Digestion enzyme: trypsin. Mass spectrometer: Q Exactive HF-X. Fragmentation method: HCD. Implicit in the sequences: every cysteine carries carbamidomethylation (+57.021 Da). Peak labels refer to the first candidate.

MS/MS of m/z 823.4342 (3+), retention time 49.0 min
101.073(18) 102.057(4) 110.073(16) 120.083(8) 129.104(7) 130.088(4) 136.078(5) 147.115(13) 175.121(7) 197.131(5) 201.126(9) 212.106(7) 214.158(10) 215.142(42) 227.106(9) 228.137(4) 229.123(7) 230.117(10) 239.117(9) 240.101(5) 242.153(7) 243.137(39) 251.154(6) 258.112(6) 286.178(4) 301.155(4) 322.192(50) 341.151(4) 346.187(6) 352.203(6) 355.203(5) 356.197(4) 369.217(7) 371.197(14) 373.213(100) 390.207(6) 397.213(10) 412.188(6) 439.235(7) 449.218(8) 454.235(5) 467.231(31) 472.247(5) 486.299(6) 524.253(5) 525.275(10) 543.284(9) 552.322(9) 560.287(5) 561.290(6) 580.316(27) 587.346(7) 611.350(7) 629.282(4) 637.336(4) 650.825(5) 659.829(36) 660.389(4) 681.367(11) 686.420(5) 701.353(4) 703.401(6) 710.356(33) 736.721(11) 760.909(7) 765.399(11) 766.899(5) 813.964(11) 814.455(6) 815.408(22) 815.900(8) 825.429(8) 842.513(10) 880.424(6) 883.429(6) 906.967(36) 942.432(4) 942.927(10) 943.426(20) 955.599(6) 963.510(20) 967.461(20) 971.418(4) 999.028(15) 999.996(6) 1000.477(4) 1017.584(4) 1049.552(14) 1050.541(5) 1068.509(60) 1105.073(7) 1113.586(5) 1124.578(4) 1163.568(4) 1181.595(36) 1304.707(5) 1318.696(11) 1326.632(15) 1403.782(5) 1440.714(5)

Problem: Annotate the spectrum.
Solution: 147.115: y1 +K, 373.213: y3 +PE, 486.299: y4 +I, 587.346: y5 +T, 686.420: y6 +V, 842.513: y8 +GV, 955.599: y9 +I, 611.350: y11++ +HE, 703.401: y13++ +SP, 760.909: y14++ +D, 825.429: y15++ +E, 906.967: y16++ +Y, 963.510: y17++ +I, 999.028: y18++ +A, 1049.552: y19++ +T, 1113.586: y20++ +Q, 243.137: b2 +LE, 371.197: b3 +Q, 472.247: b4 +T, 543.284: b5 +A, 129.104: y1-H2O, 130.088: y1-NH3, 355.203: y3-H2O, 1105.073: y20-NH3++, 454.235: b4-H2O, 525.275: b5-H2O, 883.429: b16-NH3++, 215.142: a2, 286.178: int. TAI, 301.155: int. QTA, 101.073: immonium Q, 102.057: immonium E, 110.073: immonium H, 136.078: immonium Y

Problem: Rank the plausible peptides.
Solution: LEQTAIYEDSPHEIGVVTIPEK, probability 0.99
Looks chimeric with: DITHLTSDQLSDFR (2+), giving 175.121: y1, 229.123: b2, 322.192: y2, 467.231: b4, 524.253: y4, 580.316: b5, 637.336: y5, 681.367: b6, 765.399: y6, 880.424: y7, 967.461: y8, 1068.509: y9, 1124.578: b10, 1181.595: y10, 1326.632: b12